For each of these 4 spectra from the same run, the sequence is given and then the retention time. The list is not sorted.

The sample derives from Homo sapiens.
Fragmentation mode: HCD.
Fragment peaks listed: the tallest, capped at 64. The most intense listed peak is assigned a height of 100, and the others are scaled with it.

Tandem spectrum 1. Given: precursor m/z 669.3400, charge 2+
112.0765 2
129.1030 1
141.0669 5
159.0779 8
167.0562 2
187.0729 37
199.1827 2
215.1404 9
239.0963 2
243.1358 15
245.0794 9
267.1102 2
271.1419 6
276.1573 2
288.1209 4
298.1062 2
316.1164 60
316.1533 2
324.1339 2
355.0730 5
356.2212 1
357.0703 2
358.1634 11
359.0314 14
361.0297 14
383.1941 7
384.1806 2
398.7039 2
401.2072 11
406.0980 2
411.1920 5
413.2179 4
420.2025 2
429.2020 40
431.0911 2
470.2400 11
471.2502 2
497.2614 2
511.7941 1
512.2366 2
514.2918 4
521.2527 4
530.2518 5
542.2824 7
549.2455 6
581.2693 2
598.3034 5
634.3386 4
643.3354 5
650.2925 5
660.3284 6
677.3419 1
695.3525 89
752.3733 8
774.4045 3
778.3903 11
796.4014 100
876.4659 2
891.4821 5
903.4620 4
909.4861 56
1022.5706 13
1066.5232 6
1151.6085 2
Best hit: ADELITPQGHEK
Probability correct: 90%
Other possibilities: -
Matched peaks:
ion	m/z
y1-H2O	129.1030
a2	159.0779
b2	187.0729
internal IT	215.1404
internal EL	243.1358
internal DE	245.0794
internal HE	267.1102
y2	276.1573
a3	288.1209
b3-H2O	298.1062
b3	316.1164
internal GHE	324.1339
internal ELI	356.2212
internal DEL	358.1634
y7^2	398.7039
a4	401.2072
b4-H2O	411.1920
y3	413.2179
internal PQGH	420.2025
b4	429.2020
y4	470.2400
internal DELI	471.2502
y9^2	511.7941
a5	514.2918
b5	542.2824
internal PQGHE	549.2455
y5-NH3	581.2693
y5	598.3034
b6	643.3354
y6-H2O	677.3419
y6	695.3525
y7-H2O	778.3903
y7	796.4014
y8-H2O	891.4821
y8	909.4861
y9	1022.5706
y10	1151.6085
RT: 30.6 min

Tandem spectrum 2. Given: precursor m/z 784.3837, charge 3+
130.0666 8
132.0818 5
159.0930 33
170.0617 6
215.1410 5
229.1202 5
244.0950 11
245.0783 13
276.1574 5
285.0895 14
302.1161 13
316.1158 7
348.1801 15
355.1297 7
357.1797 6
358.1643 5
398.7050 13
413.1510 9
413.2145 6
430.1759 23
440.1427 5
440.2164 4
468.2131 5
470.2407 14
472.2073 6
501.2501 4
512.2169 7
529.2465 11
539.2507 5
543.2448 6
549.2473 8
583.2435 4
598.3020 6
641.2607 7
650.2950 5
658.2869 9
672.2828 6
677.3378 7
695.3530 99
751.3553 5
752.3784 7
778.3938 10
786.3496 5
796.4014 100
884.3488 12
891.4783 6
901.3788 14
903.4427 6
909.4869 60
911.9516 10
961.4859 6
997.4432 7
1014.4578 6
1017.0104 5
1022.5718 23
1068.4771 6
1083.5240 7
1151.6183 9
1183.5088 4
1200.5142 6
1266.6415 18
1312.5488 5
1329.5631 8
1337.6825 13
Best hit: WDQVEQDLADELITPQGHEK
Probability correct: 99%
Other possibilities: -
Matched peaks:
ion	m/z
immonium W	159.0930
internal IT	215.1410
internal VE	229.1202
internal DQ	244.0950
internal DE	245.0783
y2	276.1574
b2	302.1161
internal ADE	316.1158
y6^2	348.1801
internal QVE	357.1797
internal DEL	358.1643
y7^2	398.7050
b3-NH3	413.1510
y3	413.2145
b3	430.1759
y4	470.2407
internal DQVE	472.2073
a4	501.2501
b4-NH3	512.2169
b4	529.2465
internal PQGHE	549.2473
y5	598.3020
b5-NH3	641.2607
b5	658.2869
y6-H2O	677.3378
y6	695.3530
y7-H2O	778.3938
b6	786.3496
y7	796.4014
b7-NH3	884.3488
y8-H2O	891.4783
b7	901.3788
y16-NH3^2	903.4427
y8	909.4869
y16^2	911.9516
y17^2	961.4859
b8-NH3	997.4432
b8	1014.4578
y18-NH3^2	1017.0104
y9	1022.5718
b9-NH3	1068.4771
y10	1151.6183
b10-NH3	1183.5088
y11	1266.6415
b11-NH3	1312.5488
b11	1329.5631
y12	1337.6825
RT: 63.8 min

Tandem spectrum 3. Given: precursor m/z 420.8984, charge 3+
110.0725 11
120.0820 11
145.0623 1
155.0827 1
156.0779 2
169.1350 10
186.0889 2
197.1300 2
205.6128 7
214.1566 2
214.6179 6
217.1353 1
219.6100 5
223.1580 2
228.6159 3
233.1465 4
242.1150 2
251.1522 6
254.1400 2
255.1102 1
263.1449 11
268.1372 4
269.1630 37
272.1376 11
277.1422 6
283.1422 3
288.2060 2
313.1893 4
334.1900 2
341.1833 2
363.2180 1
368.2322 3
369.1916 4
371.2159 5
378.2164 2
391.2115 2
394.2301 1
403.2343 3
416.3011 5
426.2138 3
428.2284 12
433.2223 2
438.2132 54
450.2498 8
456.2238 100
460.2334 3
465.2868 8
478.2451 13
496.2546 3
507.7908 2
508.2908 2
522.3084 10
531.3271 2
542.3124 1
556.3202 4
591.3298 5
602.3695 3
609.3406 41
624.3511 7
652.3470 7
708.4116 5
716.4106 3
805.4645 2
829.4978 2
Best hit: RDPSPVSGPVHL
Probability correct: 99%
Other possibilities: -
Matched peaks:
ion	m/z
immonium H	110.0725
internal SG	145.0623
internal GP	155.0827
internal PV-CO	169.1350
internal PV	197.1300
b4-H2O^2	219.6100
b4^2	228.6159
y4^2	233.1465
internal SGP	242.1150
y2-H2O	251.1522
b2-NH3	255.1102
b5-H2O^2	268.1372
y2	269.1630
b2	272.1376
b5^2	277.1422
internal PVH	334.1900
internal PVSG	341.1833
y3	368.2322
b3	369.1916
internal GPVH	391.2115
y8-H2O^2	394.2301
y8^2	403.2343
a4	428.2284
b4-H2O	438.2132
b4	456.2238
y4	465.2868
y5	522.3084
y6-H2O	591.3298
y6	609.3406
a6	624.3511
b6	652.3470
y7	708.4116
y8	805.4645
RT: 40.7 min

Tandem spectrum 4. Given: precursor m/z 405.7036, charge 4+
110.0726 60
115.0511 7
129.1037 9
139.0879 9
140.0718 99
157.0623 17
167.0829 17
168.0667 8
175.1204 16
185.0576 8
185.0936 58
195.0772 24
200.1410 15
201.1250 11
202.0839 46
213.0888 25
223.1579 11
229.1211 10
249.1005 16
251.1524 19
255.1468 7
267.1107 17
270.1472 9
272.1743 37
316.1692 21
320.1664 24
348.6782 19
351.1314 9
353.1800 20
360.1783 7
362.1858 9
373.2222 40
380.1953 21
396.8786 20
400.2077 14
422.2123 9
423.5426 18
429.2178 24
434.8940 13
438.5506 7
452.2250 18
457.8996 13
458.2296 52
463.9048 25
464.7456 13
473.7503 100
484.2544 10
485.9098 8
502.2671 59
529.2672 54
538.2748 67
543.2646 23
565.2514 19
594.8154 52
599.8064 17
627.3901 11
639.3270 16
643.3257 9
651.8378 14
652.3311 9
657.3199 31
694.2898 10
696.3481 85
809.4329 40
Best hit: ETSNLEHLGHETPR
Probability correct: 99%
Other possibilities: -
Matched peaks:
ion	m/z
immonium H	110.0726
y1	175.1204
internal SN	202.0839
b2-H2O	213.0888
internal HL-CO	223.1579
internal EH-H2O	249.1005
internal HL	251.1524
y2-NH3	255.1468
internal EH	267.1107
y2	272.1743
y8^3	316.1692
y5^2	320.1664
y6^2	348.6782
internal LEH-H2O	362.1858
y3	373.2222
internal LEH	380.1953
y10^3	396.8786
y11^3	434.8940
y12^3	463.9048
y8-H2O^2	464.7456
y8^2	473.7503
y4-H2O	484.2544
y4	502.2671
y9-H2O^2	529.2672
y9^2	538.2748
y10^2	594.8154
y5	639.3270
y11-NH3^2	643.3257
y11^2	651.8378
y6	696.3481
y7	809.4329
RT: 30.4 min